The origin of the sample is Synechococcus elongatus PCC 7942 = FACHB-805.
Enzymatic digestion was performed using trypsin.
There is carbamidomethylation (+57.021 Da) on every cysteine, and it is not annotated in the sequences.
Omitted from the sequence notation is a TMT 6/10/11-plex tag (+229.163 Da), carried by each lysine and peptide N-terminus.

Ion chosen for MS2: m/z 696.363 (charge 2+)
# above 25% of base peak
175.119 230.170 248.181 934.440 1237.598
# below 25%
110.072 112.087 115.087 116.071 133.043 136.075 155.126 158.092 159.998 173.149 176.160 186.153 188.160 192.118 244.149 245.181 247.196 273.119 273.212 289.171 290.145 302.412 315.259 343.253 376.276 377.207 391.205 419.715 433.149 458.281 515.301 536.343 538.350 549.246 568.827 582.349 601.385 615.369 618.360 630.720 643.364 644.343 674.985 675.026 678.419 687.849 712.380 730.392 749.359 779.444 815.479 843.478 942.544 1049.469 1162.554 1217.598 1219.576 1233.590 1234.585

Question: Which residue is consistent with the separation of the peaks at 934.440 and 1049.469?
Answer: The observed gap, 115.029, agrees with the residue mass of aspartate (D), 115.027.

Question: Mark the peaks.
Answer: 175.119 y1 | 290.145 y2 | 549.246 y4 | 749.359 y6 | 934.440 y8 | 1049.469 y9 | 343.253 b1 | 458.281 b2 | 515.301 b3 | 643.364 b4 | 730.392 b5 | 843.478 b6 | 942.544 b7 | 1217.598 b9 | 158.092 y1-NH3 | 273.119 y2-NH3 | 433.149 y3-NH3 | 712.380 b5-H2O | 315.259 a1 | 615.369 a4 | 815.479 a6 | 687.849 parent-NH3++ | 112.087 imm. R-NH3 | 133.043 imm. C(cam) | 230.170 cleaved tag

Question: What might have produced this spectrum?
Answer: LDGQSIVCDR, probability 99%

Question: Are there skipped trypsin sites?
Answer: No.

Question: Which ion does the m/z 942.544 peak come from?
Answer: The peak at m/z 942.544 is the ion b7, which here means the first 7 residues (LDGQSIV), charge 1+.

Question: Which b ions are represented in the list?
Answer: b1, b2, b3, b4, b5, b6, b7 and b9.